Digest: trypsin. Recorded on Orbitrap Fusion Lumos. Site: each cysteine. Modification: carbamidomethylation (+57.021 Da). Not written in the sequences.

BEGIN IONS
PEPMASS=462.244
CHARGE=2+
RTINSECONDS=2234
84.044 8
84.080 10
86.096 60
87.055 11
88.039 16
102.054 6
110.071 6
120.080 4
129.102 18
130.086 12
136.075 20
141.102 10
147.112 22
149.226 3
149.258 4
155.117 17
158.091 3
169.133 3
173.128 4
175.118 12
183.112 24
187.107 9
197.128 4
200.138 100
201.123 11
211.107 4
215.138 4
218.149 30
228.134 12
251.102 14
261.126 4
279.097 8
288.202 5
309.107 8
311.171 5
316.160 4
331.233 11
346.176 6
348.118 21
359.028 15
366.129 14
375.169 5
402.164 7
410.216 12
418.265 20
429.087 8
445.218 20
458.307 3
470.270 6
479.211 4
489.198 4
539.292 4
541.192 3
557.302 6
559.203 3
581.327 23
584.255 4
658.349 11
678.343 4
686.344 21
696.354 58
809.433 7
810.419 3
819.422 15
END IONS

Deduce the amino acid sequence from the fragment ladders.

The precursor appears at m/z 462.244 with charge 2+; its neutral mass is 922.473 Da.

From the C-terminus, the y series, with water plus one proton (19.018) as its origin:
y1 147.112: +128.094 = K
y2 218.149: +71.037 = A
y3 331.233: +113.084 = L/I
y4 418.265: +87.032 = S
y5 581.327: +163.062 = Y
y6 696.354: +115.027 = D
y7 809.433: +113.079 = L/I
Taking the last y ion from MH+ leaves 114.05 = N

With a calculated mass of 922.476 Da, NLDYSLAK is the matched peptide. The mass differences alone cannot distinguish L from I.

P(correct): 99%
Peak annotations: 147.112 y1; 218.149 y2; 331.233 y3; 418.265 y4; 581.327 y5; 696.354 y6; 809.433 y7; 228.134 b2; 129.102 y1-H2O; 130.086 y1-NH3; 201.123 y2-NH3; 678.343 y6-H2O; 211.107 b2-NH3; 489.198 b4-NH3; 87.055 a1; 200.138 a2; 251.102 int YS; 279.097 int DY; 348.118 int DYS-H2O; 366.129 int DYS; 479.211 int LDYS; 84.080 Imm-K-NH3; 86.096 Imm-L/I; 88.039 Imm-D; 136.075 Imm-Y